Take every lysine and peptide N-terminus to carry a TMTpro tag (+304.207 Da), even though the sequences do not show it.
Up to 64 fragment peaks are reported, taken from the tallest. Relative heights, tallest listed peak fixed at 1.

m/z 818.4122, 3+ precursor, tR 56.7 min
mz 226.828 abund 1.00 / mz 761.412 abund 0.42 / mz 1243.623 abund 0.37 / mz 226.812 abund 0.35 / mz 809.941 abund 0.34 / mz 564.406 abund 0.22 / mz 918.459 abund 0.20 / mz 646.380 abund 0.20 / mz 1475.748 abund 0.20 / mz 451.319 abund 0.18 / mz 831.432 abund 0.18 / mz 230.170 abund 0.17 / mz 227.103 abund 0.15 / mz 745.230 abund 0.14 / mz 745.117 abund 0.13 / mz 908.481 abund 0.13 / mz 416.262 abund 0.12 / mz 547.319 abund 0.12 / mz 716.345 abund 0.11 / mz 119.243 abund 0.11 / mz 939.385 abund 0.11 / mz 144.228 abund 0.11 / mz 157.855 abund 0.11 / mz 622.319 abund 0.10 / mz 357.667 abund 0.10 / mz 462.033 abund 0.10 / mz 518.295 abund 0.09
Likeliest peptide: ANGVDFSQSPEVSGTQEGAIR (90%)
Modifications: only the fixed ones
Chemical formula: C97[13C]7H166N28[15N]2O38
Error: -0.3 ppm
Bond coverage: 8 of 20
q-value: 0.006
Order taken from the database: A1-G3, S7-S9, P10-V12, G14-E17, G18-R21
Fragment ions: 416.262 y4+, 547.319 b3+, 622.319 y12++, 646.380 b4+, 761.412 b5+, 831.432 y8+, 908.481 b6+, 918.459 y9+, 1243.623 y12+

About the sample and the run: The protein sample was treated with trypsin for digestion. The instrument in this experiment was Orbitrap Fusion Lumos.